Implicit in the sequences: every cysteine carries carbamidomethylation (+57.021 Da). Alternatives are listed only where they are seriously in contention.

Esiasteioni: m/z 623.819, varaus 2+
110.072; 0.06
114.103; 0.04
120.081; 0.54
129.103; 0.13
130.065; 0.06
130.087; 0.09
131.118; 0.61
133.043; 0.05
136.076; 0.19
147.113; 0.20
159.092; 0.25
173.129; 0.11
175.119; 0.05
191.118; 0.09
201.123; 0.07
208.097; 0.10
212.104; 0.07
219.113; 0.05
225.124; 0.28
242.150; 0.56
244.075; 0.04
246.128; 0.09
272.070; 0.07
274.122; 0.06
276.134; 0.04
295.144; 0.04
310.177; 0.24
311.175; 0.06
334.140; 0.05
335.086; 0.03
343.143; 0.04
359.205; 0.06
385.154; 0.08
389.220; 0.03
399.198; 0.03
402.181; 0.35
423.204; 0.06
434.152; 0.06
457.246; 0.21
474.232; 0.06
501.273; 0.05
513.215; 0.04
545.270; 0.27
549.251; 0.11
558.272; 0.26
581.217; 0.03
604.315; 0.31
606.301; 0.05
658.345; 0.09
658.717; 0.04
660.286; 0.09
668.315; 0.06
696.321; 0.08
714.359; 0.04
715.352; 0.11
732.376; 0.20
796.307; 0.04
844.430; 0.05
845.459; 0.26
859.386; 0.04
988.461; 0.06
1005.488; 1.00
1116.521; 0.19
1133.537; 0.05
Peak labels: 120.08 is immonium F; 129.10 is y1-H2O; 130.09 is y1-NH3; 133.04 is immonium C(cam); 136.08 is immonium Y; 147.11 is y1; 225.12 is b2-NH3; 242.15 is b2; 246.13 is int CL-CO; 274.12 is int CL; 276.13 is int QF; 295.14 is int FF; 310.18 is y2; 385.15 is b3-NH3; 389.22 is int LQF; 402.18 is b3; 423.20 is int QFF; 457.25 is y3; 549.25 is int CLQF; 604.32 is y4; 715.35 is y5-NH3; 732.38 is y5; 845.46 is y6; 988.46 is y7-NH3; 1005.49 is y7; 1116.52 is y8-NH3; 1133.54 is y8
Best candidate: LQCLQFFYK [99%]
Chemical formula: C60H87N13O14S
Organism: Danio rerio

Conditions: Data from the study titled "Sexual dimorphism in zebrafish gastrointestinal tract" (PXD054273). The sample material stems from Danio rerio. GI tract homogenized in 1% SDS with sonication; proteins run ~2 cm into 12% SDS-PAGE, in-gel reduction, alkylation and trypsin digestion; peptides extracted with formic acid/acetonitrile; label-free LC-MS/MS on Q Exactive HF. The sample: material: gastrointestinal tract. Digestion was done with trypsin. For these measurements the instrument was Q Exactive HF and fragmentation was done by HCD.